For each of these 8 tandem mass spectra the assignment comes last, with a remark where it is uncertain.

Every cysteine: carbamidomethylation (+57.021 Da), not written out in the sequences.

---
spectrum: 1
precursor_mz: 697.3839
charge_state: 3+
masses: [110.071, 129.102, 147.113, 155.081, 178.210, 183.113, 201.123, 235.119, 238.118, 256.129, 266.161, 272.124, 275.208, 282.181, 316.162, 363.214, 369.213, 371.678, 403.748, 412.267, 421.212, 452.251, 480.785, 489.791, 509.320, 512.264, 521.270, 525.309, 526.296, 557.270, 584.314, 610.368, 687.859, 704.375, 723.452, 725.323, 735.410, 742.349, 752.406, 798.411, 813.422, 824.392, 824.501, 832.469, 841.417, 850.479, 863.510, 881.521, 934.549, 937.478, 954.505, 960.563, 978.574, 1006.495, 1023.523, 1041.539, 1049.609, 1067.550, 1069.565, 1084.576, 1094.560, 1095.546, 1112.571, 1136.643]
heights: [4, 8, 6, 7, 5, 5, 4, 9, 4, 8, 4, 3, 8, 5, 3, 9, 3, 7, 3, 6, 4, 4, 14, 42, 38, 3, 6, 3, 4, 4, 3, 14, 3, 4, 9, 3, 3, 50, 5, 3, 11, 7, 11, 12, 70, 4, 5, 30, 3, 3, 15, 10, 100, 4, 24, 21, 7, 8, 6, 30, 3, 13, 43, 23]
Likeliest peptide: (+42.01)-DIERGQ(+0.98)VLSAPGTITPHKK
Conf.: 90%
Peaks accounted for: 978.57 is y9+; 841.42 is b7+; 1112.57 is b10+; 489.79 is y9++; 509.32 is y4+; 1084.58 is a10+; 881.52 is y8+; 1023.52 is b9-H2O+; 1136.64 is y11+; 610.37 is y5+; 480.79 is y9-H2O++; 1095.55 is b10-NH3+; 824.50 is y7+; 813.42 is a7+; 960.56 is y9-H2O+; 363.21 is internal PHK; 723.45 is y6+; 235.12 is internal PH; 129.10 is y1-H2O+; 256.13 is internal SAP; 275.21 is y2+; 1049.61 is y10+; 371.68 is b6++; 155.08 is internal PG; 147.11 is y1+; 521.27 is b9++; 412.27 is y3+; 183.11 is internal LS-H2O; 863.51 is y8-H2O+; 266.16 is internal HK; 421.21 is b7++; 201.12 is internal LS; 238.12 is internal SAP-H2O; 110.07 is H immonium; 525.31 is y10++; 403.75 is y7-H2O++; 369.21 is internal LSAP; 1094.56 is b10-H2O+; 512.26 is b9-H2O++

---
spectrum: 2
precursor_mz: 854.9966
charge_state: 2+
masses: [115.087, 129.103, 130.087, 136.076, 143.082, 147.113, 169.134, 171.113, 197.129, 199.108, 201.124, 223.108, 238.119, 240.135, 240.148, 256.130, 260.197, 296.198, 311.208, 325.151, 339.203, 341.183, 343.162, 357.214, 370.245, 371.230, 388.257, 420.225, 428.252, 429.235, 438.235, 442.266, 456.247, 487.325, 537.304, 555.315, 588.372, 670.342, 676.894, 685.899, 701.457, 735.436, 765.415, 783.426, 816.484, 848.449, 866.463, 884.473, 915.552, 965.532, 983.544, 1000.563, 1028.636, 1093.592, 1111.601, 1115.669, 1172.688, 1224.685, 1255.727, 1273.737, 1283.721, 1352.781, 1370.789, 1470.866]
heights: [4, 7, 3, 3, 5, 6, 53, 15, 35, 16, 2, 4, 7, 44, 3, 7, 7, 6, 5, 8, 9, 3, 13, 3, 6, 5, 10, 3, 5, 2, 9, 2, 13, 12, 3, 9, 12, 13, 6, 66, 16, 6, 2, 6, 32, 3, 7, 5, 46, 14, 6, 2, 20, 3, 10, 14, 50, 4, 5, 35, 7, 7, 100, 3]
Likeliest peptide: (+42.01)-VPVPTGSIVDLTVQLK as its M+1 isotope
Conf.: 99%
Peaks accounted for: 1370.79 is y13+; 685.90 is y13++; 169.13 is internal PV-CO; 1172.69 is y11+; 915.55 is y8+; 197.13 is internal PV; 1273.74 is y12+; 816.48 is y7+; 1028.64 is y9+; 199.11 is internal PT; 701.46 is y6+; 171.11 is internal PT-CO; 1115.67 is y10+; 343.16 is internal PTGS; 456.25 is internal PTGSI; 487.33 is y4+; 588.37 is y5+; 388.26 is y3+; 555.32 is internal PTGSIV; 129.10 is y1-H2O+; 1352.78 is y13-H2O+; 256.13 is internal PTG; 260.20 is y2+; 238.12 is internal PTG-H2O; 676.89 is y13-H2O++; 370.25 is y3-H2O+; 147.11 is y1+; 735.44 is y14++; 371.23 is y3-NH3+; 1255.73 is y12-H2O+; 130.09 is y1-NH3+; 357.21 is internal GSIV; 442.27 is internal LTVQ; 201.12 is internal SI; 429.24 is internal VDLT

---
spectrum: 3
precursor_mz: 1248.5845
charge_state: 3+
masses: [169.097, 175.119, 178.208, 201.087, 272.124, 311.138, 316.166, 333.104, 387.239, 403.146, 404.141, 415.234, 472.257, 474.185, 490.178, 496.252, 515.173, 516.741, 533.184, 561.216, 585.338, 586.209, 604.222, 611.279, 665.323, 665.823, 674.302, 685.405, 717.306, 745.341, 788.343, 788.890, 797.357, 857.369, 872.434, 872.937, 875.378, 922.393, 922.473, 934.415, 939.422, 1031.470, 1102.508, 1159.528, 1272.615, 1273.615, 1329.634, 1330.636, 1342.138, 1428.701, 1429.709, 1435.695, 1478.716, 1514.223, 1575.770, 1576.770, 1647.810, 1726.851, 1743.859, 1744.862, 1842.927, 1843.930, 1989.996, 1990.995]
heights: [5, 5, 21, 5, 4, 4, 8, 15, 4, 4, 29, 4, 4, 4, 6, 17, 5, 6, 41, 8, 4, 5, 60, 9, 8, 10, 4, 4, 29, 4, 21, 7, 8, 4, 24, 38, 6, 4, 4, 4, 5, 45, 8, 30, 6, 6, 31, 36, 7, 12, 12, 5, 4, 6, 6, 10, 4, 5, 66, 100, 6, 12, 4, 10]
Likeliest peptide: (+42.01)-SSDAEALASSVSDN(+0.98)GGVYFVPAFVGLGAPHWDSYAR as its M+1 isotope
Conf.: 98%
Peaks accounted for: 1744.86 is y16+ 13C; 1743.86 is y16+; 1031.47 is y8+; 872.94 is y16++ 13C; 1330.64 is y12+ 13C; 1329.63 is y12+; 1159.53 is y10+; 872.43 is y16++; 496.25 is y4+; 1429.71 is y13+ 13C; 1843.93 is y17+ 13C; 1428.70 is y13+; 665.82 is y12++ 13C; 1991.00 is y18+ 13C; 1576.77 is y14+ 13C; 611.28 is y5+; 316.17 is internal PAF; 797.36 is y6+; 665.32 is y12++; 1102.51 is y9+; 1342.14 is y25++; 1273.62 is y11+ 13C; 1575.77 is y14+; 1842.93 is y17+; 1272.62 is y11+; 1514.22 is y29++; 175.12 is y1+; 415.23 is internal FVPA; 934.42 is y7+; 472.26 is internal PAFVG; 403.15 is b4+; 1990.00 is y18+; 585.34 is internal PAFVGL; 272.12 is internal AEA

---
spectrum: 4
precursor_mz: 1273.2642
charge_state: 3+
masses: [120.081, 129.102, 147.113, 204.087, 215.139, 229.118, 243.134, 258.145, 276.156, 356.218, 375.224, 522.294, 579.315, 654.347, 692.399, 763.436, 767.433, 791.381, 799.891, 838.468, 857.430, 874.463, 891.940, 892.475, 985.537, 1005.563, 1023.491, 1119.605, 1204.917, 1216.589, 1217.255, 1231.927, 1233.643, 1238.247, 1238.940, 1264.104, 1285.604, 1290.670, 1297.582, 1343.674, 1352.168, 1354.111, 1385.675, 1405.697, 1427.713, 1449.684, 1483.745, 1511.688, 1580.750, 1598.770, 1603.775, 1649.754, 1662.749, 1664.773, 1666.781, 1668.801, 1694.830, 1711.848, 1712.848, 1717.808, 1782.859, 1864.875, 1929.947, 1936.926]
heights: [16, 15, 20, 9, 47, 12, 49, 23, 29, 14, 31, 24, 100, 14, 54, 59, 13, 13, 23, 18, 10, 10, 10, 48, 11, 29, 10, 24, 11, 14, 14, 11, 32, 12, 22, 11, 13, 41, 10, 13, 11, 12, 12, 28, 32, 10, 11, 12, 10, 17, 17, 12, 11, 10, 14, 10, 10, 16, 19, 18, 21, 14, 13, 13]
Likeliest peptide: no confident match

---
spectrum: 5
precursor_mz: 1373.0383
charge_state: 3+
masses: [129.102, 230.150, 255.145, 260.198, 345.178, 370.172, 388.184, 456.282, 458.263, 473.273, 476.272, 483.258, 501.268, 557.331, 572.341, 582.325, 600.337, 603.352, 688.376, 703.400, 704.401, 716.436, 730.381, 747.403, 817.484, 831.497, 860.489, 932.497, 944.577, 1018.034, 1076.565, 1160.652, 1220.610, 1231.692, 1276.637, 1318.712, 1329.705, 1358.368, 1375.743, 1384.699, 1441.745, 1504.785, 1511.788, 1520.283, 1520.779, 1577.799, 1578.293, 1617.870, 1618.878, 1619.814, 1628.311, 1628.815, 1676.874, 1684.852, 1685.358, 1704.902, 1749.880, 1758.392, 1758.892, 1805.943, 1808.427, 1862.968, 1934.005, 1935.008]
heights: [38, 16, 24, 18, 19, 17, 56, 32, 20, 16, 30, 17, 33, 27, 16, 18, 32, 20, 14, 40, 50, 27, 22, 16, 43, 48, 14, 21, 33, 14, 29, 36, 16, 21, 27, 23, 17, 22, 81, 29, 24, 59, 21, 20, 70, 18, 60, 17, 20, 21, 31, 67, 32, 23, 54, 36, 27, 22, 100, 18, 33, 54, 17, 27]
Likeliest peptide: no reliable match

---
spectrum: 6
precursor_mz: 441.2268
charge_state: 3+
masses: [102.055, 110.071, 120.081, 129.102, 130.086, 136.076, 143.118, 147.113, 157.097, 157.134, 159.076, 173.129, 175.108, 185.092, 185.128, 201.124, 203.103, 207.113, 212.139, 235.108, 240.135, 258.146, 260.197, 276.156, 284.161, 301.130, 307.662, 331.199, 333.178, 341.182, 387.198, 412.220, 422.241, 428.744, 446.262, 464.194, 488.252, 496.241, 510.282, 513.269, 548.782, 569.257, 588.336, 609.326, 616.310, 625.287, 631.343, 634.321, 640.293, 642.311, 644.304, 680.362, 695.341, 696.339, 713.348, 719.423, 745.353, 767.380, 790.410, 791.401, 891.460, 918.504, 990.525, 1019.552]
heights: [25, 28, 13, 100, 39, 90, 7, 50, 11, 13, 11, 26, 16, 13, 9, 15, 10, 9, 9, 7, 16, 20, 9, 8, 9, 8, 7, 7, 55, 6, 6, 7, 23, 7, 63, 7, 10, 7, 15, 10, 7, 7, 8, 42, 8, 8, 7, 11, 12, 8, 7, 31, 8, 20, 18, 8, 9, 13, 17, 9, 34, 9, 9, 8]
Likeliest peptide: no reliable match

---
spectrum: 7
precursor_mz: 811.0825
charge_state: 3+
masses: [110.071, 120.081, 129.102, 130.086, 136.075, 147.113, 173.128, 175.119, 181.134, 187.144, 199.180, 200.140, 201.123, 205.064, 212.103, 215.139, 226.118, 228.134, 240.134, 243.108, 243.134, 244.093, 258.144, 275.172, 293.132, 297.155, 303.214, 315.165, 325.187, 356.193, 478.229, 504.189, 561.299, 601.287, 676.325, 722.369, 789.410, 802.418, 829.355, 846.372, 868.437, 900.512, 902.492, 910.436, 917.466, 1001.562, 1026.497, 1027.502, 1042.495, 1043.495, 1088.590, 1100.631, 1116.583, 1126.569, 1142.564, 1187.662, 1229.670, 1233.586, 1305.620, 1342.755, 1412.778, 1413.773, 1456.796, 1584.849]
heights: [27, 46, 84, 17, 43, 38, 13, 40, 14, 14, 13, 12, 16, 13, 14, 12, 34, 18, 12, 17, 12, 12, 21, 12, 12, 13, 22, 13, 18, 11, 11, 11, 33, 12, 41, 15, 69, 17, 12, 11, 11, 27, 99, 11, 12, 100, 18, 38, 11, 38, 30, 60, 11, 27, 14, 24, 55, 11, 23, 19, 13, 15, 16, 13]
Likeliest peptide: M(+15.99)GGNQQTIQNLEVVLIDEEKR as its M+1 isotope
Conf.: 99%
Peaks accounted for: 1001.56 is y8+; 902.49 is y7+; 789.41 is y6+; 1100.63 is y9+; 1229.67 is y10+; 676.33 is y5+; 175.12 is y1+; 561.30 is y4+; 303.21 is y2+; 1342.76 is y11+; 1456.80 is y12+; 205.06 is b2+; 1584.85 is y13+; 829.36 is b8-NH3+; 846.37 is b8+; 504.19 is b5+; 356.19 is internal IQN; 910.44 is b9-CH4SO+

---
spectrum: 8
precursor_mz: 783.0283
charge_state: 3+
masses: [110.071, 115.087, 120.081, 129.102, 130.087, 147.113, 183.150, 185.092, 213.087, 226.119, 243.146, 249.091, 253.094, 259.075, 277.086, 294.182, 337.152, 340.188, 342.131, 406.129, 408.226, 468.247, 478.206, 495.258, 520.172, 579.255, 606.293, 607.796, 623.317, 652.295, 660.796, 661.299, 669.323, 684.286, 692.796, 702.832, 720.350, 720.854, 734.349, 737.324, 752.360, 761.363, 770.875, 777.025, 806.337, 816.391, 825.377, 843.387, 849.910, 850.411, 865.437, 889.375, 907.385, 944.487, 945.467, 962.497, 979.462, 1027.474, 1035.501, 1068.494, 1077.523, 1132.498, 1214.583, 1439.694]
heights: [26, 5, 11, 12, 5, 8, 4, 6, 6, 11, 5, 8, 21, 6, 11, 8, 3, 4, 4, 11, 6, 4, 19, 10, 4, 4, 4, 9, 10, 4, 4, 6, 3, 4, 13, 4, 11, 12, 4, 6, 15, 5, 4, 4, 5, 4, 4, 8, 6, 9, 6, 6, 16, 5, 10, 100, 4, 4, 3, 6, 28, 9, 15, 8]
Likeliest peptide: M(+15.99)EENKSATPQHDPIEQSNFK as its M+1 isotope
Conf.: 99%
Peaks accounted for: 962.50 is y8+; 1077.52 is y9+; 110.07 is H immonium; 253.09 is internal HD; 478.21 is internal PQHD; 907.39 is b8+; 752.36 is y6+; 1214.58 is y10+; 692.80 is b12++; 129.10 is y1-H2O+; 720.85 is y12++ 13C; 720.35 is y12++; 226.12 is internal PQ; 406.13 is b3+; 277.09 is b2+; 120.08 is F immonium; 495.26 is y4+; 623.32 is y5+; 945.47 is y8-NH3+; 1132.50 is b10+; 607.80 is y10++; 850.41 is y15++ 13C; 294.18 is y2+; 843.39 is b8-CH4SO+; 249.09 is a2+; 1439.69 is y12+; 147.11 is y1+; 213.09 is b2-CH4SO+; 849.91 is y15++; 259.08 is b2-H2O+; 889.38 is b8-H2O+; 865.44 is y7+; 408.23 is y3+; 1068.49 is b10-CH4SO+; 944.49 is y8-H2O+; 806.34 is b7+; 130.09 is y1-NH3+; 243.15 is internal NK; 761.36 is p-CH4SO+++; 606.29 is y5-NH3+; 684.29 is b12-NH3++; 342.13 is b3-CH4SO+; 770.88 is y13++; 777.03 is p-NH3+++; 734.35 is y6-H2O+; 468.25 is internal PIEQ; 340.19 is internal PIE; 520.17 is b4+; 1035.50 is y18++; 669.32 is internal PIEQSN

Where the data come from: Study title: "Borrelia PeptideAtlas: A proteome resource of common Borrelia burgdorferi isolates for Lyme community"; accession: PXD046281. Derived from Borreliella burgdorferi.